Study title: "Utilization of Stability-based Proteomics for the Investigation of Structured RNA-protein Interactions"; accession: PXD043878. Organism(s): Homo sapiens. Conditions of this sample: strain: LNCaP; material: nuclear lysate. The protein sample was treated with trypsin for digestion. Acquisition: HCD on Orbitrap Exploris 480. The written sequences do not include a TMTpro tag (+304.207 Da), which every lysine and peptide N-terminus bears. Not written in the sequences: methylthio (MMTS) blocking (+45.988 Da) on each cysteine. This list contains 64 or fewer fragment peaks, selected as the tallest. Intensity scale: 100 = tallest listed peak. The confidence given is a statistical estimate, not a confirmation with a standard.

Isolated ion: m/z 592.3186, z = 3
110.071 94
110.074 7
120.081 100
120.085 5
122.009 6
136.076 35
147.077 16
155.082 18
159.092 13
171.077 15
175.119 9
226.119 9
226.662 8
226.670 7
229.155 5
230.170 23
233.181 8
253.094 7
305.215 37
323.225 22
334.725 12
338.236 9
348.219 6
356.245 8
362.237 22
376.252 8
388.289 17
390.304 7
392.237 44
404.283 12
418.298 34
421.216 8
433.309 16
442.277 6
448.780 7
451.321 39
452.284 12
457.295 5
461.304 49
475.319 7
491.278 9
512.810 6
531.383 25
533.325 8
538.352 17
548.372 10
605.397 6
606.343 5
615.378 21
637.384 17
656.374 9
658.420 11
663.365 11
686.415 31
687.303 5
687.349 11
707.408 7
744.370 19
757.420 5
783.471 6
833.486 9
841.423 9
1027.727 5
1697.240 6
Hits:
1. GVPGAFTPGCSK 99%
PTMs: only the fixed ones
Formula: C66[13C]14H129N15[15N]4O21S2
Precursor mass error: -3.6 ppm
Matched intensity: 39%
Measured neutral mass: 1773.934 Da
Ion assignments: {"imm(F)": 120.081, "int PGA": 226.119, "whole tag": 305.215, "b1": 362.237, "y5^2": 421.216, "a2": 433.309, "y1": 451.321, "b2": 461.304, "y2": 538.352, "b4": 615.378, "a5": 658.420, "b5": 686.415, "y3": 687.349, "y4": 744.370, "b6": 833.486, "y5": 841.423}